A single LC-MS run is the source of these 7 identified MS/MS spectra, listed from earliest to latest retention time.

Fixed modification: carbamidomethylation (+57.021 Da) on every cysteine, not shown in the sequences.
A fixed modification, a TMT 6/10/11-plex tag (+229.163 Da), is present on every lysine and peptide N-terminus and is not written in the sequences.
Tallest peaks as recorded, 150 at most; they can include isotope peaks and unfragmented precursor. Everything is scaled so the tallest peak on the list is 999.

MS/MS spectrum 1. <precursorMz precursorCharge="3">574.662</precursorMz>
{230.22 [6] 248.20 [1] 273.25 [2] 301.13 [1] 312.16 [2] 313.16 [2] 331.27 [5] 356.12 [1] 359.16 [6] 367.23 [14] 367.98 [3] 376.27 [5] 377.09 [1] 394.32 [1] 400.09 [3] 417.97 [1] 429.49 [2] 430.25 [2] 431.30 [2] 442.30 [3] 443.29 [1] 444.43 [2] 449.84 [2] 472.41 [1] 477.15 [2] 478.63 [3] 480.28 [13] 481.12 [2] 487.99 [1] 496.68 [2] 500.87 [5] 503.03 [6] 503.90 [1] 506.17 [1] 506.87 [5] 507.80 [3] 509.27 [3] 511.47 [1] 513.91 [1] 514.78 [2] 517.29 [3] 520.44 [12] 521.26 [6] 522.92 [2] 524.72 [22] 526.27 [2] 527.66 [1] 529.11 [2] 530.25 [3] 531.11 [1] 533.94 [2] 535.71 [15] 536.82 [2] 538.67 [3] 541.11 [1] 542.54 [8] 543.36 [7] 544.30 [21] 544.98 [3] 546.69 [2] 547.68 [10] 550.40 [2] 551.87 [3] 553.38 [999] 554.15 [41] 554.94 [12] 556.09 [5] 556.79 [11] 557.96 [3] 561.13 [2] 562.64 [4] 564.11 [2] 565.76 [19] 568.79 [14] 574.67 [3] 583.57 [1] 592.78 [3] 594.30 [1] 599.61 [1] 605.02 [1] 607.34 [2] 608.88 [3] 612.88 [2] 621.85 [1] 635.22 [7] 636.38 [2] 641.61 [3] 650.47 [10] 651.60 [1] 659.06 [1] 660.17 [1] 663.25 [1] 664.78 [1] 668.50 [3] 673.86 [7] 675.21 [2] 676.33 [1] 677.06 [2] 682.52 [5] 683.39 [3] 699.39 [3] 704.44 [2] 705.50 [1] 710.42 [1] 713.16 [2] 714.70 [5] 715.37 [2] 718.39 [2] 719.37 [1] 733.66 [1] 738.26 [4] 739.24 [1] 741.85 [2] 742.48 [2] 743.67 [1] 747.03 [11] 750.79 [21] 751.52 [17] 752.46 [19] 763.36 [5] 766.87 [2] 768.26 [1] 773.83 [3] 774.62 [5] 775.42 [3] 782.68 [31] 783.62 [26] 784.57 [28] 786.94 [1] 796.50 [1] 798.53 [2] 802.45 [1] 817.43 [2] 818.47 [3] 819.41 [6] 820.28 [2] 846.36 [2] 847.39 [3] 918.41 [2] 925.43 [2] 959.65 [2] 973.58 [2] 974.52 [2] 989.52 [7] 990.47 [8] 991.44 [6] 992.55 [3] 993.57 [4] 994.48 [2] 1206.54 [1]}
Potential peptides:
  EM(+15.99)EQPEKK (prob. 90%)
Theoretical neutral mass: 1720.9638 Da; Cleavages seen: 1 of 7; Organism: Homo sapiens
Fragment annotation: 544.30: y5 2+

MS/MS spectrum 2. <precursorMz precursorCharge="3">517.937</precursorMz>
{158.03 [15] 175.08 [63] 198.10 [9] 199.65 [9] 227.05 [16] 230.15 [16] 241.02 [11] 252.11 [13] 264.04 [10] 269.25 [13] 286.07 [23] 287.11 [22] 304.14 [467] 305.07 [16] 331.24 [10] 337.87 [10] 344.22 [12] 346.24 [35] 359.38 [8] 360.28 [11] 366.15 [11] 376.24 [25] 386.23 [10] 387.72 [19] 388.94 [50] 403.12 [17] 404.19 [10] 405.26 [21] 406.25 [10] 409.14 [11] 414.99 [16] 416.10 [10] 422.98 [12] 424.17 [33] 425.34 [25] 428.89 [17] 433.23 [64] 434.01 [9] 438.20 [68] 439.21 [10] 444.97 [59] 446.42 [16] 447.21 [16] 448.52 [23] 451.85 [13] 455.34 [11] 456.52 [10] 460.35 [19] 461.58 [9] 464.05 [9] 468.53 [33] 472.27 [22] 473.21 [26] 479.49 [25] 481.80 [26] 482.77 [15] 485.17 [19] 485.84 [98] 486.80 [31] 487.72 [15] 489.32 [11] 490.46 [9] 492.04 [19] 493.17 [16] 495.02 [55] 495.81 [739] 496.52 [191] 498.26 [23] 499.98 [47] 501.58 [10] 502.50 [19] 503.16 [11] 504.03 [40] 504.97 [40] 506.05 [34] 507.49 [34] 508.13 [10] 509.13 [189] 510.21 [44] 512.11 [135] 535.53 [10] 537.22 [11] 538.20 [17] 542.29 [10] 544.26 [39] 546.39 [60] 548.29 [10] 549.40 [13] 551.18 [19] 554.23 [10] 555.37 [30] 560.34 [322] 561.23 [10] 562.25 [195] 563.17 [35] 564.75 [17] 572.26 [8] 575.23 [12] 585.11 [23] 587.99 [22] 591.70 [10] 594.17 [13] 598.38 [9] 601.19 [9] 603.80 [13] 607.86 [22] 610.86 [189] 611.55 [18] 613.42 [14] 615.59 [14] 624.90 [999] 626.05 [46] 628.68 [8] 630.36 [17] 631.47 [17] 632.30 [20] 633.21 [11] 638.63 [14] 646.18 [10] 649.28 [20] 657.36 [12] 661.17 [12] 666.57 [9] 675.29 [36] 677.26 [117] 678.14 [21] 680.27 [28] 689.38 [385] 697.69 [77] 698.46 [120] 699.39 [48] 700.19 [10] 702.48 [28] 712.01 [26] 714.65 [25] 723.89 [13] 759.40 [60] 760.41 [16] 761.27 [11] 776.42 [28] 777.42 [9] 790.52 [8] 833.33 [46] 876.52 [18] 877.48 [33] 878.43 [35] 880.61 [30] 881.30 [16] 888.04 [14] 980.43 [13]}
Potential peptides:
  RVSFGVDEEER (prob. 99%)
Theoretical neutral mass: 1550.7892 Da; Cleavages seen: 6 of 10; Organism: Homo sapiens
Fragment annotation: 175.08: y1 | 304.14: y2 | 433.23: y3 | 495.81: b7 2+ | 512.11: prec-H2O 3+ | 555.37: b3-NH3 | 560.34: b8 2+ | 562.25: y4 | 563.17: y4 isotope | 624.90: b9 2+ | 677.26: y5 | 678.14: y5 isotope | 689.38: b10 2+ | 833.33: y7

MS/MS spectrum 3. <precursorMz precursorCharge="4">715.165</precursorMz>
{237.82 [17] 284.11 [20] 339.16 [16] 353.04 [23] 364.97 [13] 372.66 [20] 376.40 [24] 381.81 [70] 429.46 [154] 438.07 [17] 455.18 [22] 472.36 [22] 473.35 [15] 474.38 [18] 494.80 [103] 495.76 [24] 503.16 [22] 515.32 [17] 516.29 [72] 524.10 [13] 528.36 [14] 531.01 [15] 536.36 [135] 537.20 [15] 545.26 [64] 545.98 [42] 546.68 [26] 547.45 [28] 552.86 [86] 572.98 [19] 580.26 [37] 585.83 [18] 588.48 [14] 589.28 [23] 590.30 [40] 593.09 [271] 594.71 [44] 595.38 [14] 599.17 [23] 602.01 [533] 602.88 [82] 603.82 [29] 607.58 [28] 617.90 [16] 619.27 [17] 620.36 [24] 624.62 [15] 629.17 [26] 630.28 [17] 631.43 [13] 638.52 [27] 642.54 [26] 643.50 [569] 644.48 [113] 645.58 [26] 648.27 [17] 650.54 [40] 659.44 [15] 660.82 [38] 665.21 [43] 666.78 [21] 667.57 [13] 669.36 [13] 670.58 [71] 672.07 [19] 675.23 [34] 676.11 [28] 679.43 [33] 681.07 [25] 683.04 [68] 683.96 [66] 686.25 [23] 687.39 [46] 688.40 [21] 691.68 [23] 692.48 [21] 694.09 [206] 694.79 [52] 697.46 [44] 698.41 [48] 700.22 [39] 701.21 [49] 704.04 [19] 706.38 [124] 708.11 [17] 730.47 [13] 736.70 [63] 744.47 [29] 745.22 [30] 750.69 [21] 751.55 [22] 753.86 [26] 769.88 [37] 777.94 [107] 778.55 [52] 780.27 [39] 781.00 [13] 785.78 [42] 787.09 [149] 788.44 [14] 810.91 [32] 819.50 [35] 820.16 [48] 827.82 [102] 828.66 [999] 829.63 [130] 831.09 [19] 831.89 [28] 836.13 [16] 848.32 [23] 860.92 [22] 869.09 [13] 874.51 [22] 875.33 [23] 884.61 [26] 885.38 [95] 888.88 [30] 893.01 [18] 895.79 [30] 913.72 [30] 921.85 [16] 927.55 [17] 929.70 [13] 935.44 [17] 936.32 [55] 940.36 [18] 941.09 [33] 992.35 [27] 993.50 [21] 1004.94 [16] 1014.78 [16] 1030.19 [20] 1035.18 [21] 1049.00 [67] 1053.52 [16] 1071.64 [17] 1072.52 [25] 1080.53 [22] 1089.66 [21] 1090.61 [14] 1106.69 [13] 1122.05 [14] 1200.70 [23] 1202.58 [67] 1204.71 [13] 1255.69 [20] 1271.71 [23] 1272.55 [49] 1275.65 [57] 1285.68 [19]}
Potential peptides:
  RSSSDLITLPATTPPCPTKK (prob. 99%)
Theoretical neutral mass: 2856.6351 Da; Cleavages seen: 6 of 19; Organism: Homo sapiens
Fragment annotation: 376.40: y1 | 494.80: b7 2+ | 536.36: b8-H2O 2+ | 552.86: y11 3+ | 593.09: b9-H2O 2+ | 602.01: b9 2+ | 643.50: y7 2+ | 694.09: y8 2+ | 777.94: b13-H2O 2+ | 787.09: b13 2+ | 828.66: y11 2+ | 885.38: y12 2+ | 1089.66: b8 | 1090.61: b8 isotope | 1202.58: b9

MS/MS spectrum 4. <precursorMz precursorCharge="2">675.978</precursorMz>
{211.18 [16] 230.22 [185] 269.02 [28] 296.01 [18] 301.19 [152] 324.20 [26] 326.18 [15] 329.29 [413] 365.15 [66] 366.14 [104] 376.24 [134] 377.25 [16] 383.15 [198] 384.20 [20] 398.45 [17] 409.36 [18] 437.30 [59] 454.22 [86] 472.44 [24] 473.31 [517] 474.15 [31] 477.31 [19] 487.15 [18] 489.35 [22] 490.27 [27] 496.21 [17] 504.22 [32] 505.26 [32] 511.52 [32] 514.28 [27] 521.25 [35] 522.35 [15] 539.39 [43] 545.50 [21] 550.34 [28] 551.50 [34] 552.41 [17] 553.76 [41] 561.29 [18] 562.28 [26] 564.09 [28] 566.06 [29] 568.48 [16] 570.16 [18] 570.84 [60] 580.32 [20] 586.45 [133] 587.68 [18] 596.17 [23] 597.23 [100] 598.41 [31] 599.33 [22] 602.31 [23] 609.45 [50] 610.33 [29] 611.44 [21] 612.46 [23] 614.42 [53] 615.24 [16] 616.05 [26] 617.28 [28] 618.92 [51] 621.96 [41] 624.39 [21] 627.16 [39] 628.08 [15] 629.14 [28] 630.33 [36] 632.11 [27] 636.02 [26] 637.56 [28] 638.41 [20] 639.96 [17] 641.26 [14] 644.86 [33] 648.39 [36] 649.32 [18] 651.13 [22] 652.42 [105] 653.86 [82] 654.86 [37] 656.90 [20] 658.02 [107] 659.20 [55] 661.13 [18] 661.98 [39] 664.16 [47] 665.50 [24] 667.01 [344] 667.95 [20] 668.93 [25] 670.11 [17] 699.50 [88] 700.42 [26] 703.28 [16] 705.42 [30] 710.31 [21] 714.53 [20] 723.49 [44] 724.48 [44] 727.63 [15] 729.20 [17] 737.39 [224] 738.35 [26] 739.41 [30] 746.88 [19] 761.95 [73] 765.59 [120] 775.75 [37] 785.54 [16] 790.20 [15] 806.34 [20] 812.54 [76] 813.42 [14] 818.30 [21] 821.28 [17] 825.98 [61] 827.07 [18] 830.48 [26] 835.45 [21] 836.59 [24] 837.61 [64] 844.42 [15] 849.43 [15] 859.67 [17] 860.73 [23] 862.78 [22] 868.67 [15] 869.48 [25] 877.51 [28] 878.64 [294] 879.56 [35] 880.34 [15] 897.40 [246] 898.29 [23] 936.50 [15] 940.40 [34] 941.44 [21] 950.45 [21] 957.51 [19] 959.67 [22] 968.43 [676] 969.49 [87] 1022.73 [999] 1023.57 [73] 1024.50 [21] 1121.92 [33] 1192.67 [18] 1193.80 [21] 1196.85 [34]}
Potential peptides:
  VPILIIPK (prob. 98%)
Theoretical neutral mass: 1349.9416 Da; Cleavages seen: 6 of 7; Organism: Homo sapiens
Fragment annotation: 301.19: a1 | 329.29: b1 | 376.24: y1 | 377.25: y1 isotope | 473.31: y2 | 474.15: y2 isotope | 539.39: b3 | 586.45: y3 | 652.42: b4 | 667.01: prec-H2O 2+ | 699.50: y4 | 700.42: y4 isotope | 765.59: b5 | 812.54: y5 | 813.42: y5 isotope | 878.64: b6 | 879.56: b6 isotope | 1022.73: y7 | 1023.57: y7 isotope

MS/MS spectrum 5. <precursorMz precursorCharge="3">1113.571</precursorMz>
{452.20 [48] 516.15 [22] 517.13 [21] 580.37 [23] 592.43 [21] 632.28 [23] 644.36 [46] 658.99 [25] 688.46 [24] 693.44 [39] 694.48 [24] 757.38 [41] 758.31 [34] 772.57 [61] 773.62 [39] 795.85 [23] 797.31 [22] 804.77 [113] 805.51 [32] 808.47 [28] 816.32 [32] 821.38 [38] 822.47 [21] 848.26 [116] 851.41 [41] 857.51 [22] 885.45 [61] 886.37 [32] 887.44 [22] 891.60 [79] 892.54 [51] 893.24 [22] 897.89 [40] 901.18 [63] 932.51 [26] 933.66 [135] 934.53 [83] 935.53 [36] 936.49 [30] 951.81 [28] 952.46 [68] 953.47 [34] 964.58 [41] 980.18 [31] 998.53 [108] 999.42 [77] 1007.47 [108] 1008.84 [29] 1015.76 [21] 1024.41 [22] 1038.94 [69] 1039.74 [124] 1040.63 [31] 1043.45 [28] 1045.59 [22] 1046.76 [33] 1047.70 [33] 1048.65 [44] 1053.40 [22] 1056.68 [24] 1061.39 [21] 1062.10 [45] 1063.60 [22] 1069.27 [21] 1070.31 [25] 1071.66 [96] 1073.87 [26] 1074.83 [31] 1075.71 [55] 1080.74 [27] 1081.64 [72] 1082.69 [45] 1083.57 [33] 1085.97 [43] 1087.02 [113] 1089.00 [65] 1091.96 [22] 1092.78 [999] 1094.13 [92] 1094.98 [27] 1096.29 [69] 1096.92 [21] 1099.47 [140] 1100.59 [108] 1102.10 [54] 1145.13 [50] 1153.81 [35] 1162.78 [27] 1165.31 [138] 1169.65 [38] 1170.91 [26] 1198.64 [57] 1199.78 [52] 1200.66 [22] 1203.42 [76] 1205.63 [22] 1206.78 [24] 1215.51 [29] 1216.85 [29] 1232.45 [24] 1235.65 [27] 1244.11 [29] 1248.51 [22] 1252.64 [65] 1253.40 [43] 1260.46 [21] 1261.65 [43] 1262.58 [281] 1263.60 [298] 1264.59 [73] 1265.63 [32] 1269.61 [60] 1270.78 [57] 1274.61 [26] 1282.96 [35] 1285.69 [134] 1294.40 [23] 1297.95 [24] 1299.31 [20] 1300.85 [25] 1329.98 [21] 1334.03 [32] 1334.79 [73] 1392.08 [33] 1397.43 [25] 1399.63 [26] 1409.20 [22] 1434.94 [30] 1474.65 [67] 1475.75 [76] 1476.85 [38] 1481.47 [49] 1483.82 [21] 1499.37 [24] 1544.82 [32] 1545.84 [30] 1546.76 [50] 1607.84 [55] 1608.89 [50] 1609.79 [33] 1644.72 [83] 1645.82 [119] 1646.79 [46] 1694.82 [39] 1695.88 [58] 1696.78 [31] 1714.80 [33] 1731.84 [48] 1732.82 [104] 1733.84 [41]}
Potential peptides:
  LSEEYTFYPDAVSPLQASILQLQHGM(+15.99)R (prob. 99%)
Theoretical neutral mass: 3337.6856 Da; Cleavages seen: 14 of 26; Organism: Homo sapiens
Fragment annotation: 516.15: y4 | 688.46: b4 | 757.38: y6 | 804.77: y14 2+ | 848.26: y15 2+ | 851.41: b5 | 885.45: y7 | 886.37: y7 isotope | 952.46: b6 | 953.47: b6 isotope | 998.53: y8 | 999.42: y8 isotope | 1099.47: b7 | 1100.59: b7 isotope | 1198.64: y10 | 1199.78: y10 isotope | 1262.58: b8 | 1269.61: y11 | 1270.78: y11 isotope | 1474.65: b10 | 1475.75: b10 isotope | 1607.84: y14 | 1608.89: y14 isotope | 1644.72: b12 | 1694.82: y15 | 1731.84: b13

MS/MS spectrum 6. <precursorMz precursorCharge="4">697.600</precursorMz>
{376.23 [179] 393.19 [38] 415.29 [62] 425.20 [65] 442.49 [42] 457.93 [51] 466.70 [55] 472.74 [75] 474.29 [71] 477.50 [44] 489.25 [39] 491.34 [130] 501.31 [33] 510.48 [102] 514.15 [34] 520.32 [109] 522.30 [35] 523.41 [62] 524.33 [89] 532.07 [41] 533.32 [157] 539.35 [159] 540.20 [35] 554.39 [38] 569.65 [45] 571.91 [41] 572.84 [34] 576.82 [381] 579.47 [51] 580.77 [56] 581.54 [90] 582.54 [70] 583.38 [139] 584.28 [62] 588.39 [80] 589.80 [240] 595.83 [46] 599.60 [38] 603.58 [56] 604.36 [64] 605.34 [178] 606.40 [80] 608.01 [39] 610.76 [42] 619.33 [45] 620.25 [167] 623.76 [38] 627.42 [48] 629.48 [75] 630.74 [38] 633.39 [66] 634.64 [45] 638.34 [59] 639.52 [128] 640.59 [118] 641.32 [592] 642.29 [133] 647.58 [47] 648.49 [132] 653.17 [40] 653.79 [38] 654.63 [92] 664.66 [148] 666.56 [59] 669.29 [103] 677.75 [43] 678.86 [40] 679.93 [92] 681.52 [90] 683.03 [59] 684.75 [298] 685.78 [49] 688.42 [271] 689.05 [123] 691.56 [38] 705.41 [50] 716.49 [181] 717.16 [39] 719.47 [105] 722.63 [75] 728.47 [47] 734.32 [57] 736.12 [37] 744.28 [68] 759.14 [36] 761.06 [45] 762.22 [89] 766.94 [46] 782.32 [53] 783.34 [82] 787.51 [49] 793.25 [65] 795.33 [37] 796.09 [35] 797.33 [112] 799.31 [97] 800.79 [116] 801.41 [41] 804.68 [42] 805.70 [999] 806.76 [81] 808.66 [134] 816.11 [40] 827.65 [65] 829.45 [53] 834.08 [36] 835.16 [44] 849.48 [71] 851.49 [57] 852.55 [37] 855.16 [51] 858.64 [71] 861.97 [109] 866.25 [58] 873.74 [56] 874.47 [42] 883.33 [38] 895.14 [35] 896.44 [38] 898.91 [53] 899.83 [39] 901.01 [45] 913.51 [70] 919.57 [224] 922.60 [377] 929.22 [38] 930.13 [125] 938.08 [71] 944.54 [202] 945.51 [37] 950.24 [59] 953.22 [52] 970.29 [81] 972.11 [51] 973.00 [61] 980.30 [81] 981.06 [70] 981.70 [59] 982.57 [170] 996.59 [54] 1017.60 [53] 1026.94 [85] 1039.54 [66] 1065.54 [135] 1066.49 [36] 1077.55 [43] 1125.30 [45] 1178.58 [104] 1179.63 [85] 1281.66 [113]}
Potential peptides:
  LMSSNSTDLPLNIECFMNDK (prob. 99%)
Theoretical neutral mass: 2786.3695 Da; Cleavages seen: 9 of 19; Organism: Homo sapiens
Fragment annotation: 376.23: y1 | 491.34: y2 | 533.32: a3 | 588.39: y3-NH3 | 605.34: y3 | 606.40: y3 isotope | 648.49: b4 | 805.70: y11 2+ | 808.66: b13 2+ | 849.48: b6 | 861.97: y12 2+ | 919.57: y13 2+ | 922.60: a7 | 970.29: y14 2+ | 1065.54: b8 | 1066.49: b8 isotope | 1178.58: b9 | 1179.63: b9 isotope

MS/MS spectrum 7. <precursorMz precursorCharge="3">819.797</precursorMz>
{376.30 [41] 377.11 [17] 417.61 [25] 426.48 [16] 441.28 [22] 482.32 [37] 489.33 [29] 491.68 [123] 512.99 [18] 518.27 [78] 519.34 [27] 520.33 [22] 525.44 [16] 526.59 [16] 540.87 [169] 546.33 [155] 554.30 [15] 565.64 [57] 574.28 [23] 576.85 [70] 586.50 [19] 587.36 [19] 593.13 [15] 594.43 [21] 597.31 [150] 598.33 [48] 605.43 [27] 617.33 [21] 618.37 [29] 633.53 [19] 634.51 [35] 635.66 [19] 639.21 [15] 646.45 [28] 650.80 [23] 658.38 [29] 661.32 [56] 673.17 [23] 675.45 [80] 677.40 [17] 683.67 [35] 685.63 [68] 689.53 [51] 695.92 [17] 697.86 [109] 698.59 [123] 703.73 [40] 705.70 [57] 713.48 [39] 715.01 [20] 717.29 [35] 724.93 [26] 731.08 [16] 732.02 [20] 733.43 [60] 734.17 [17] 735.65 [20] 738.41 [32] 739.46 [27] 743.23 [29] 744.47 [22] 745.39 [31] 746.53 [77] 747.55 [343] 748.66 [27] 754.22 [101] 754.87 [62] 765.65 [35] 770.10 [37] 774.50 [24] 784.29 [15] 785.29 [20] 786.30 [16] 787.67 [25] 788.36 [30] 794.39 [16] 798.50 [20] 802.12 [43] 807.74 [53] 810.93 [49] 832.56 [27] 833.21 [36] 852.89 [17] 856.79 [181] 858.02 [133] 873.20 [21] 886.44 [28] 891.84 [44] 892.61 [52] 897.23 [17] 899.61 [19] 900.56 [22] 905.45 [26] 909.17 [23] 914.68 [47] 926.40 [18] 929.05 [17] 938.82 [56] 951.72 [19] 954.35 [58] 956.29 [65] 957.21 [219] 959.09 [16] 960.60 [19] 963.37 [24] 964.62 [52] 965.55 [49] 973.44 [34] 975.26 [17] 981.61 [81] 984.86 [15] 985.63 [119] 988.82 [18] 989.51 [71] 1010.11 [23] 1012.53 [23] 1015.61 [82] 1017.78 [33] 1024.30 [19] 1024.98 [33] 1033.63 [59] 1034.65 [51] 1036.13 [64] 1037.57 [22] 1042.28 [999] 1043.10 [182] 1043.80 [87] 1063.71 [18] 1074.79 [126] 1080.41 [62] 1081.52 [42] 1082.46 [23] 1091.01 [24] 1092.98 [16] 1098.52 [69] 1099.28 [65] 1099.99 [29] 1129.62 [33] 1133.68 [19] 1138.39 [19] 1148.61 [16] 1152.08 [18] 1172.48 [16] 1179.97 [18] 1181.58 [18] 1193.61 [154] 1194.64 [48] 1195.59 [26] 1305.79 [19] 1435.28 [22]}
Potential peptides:
  TSQDLIHQLEVFAAEGLK (prob. 99%)
Theoretical neutral mass: 2456.3681 Da; Cleavages seen: 9 of 17; Organism: Homo sapiens
Fragment annotation: 376.30: y1 | 489.33: y2 | 546.33: y3 or b3 | 597.31: y9 2+ | 661.32: b4 | 675.45: y4 | 697.86: b10 2+ | 746.53: y5 | 747.55: b11 2+ | 774.50: b5 | 856.79: b13 2+ | 964.62: y7

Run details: Species: Homo sapiens. Sample conditions: fraction: 17. Proteins were cut into peptides with trypsin. The measurements used Orbitrap Fusion Lumos as the mass spectrometer and CID for fragmentation. Fragments were measured at unit resolution, so match them within 0.5 m/z.